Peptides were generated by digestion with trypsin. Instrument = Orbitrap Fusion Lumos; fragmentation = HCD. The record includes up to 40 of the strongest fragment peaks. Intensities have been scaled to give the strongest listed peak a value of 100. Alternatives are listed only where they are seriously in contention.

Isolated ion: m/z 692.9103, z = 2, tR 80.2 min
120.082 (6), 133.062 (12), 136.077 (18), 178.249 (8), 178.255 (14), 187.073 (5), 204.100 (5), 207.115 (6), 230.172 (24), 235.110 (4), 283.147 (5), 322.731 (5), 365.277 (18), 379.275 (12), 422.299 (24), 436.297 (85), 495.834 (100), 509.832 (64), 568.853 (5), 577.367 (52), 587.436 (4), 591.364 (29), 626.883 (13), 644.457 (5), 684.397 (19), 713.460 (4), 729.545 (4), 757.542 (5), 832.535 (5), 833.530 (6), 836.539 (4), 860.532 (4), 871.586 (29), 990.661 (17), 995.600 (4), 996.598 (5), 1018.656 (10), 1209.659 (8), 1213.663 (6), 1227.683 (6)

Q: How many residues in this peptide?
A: Number of residues: 8.

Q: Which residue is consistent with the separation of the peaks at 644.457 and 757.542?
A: With a residue mass of 113.084, leucine or isoleucine (L/I) matches the gap of 113.085.

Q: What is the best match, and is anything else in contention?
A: [TMT6plex]-K[TMT6plex]GLNFYAN
Assignment confidence: almost certain, 99%

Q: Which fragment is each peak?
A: 120.082: Imm-F | 133.062: y1 | 136.077: Imm-Y | 187.073: y2-NH3 | 204.100: y2 | 207.115: int(YA-CO) | 230.172: cleaved tag | 235.110: int(YA) | 436.297: b4^2 | 509.832: b5^2 | 587.436: b1 | 591.364: b6^2 | 626.883: b7^2 | 644.457: b2 | 684.397: precursor-NH3^2 | 729.545: a3 | 757.542: b3 | 871.586: b4 | 990.661: a5 | 1018.656: b5

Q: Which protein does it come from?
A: 3-isopropylmalate dehydrogenase (leuB, Q24XT2), residues 97 to 104.

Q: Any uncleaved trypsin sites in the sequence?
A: Yes: after K1 (1 in all).

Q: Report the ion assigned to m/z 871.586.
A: mz=871.586; ion=b4; description=the first 4 residues (KGLN), charge 1+

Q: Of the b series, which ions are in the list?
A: b1, b2, b3, b4, b5, b6 and b7.